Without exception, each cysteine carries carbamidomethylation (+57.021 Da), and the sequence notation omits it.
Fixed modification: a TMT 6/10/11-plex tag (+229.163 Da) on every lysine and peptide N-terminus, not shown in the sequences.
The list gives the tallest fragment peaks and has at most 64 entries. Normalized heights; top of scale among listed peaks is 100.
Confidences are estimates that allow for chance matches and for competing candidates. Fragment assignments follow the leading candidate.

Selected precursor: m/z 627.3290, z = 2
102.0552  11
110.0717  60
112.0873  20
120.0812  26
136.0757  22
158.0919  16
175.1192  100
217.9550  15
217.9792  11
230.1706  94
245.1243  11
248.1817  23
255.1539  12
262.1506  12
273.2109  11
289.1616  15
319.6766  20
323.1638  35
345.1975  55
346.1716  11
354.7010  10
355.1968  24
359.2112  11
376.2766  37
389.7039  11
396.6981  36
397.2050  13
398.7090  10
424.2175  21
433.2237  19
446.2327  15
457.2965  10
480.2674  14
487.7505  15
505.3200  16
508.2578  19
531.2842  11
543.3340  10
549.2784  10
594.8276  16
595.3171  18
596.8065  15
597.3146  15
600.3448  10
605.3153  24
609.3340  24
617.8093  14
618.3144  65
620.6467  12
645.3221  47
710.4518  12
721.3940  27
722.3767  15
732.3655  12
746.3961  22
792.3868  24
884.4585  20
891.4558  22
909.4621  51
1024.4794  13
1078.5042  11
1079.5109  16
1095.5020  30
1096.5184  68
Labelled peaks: Imm-H = 110.07; Imm-R-NH3 = 112.09; Imm-F = 120.08; Imm-Y = 136.08; y1-NH3 = 158.09; y1 = 175.12; whole tag = 230.17; y2-NH3 = 245.12; y2 = 262.15; b1 = 345.20; y3-NH3 = 346.17; b4++ = 396.70; b5++ = 446.23; a2 = 480.27; b6-H2O++ = 487.75; b2 = 508.26; y5 = 609.33; prec-H2O++ = 618.31; b3 = 645.32; y6 = 746.40; b4 = 792.39; b5 = 891.46; y7 = 909.46
Top candidate: DYHFVTSR
Probability correct: 99%
Other candidates: none
Precursor error: +2.5 ppm
Explained intensity: 52%
Cleavages seen: 7 of 7
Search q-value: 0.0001
Order not fixed by the main ion series: none

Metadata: Sampled organism(s): Rattus norvegicus. Experimental condition: material: adenohypophysis; multiplexed conditions: negative control and GnRH (gonadorelin) treated. Peptides were generated by digestion with trypsin. Acquisition details: instrument Q Exactive HF, fragmentation HCD.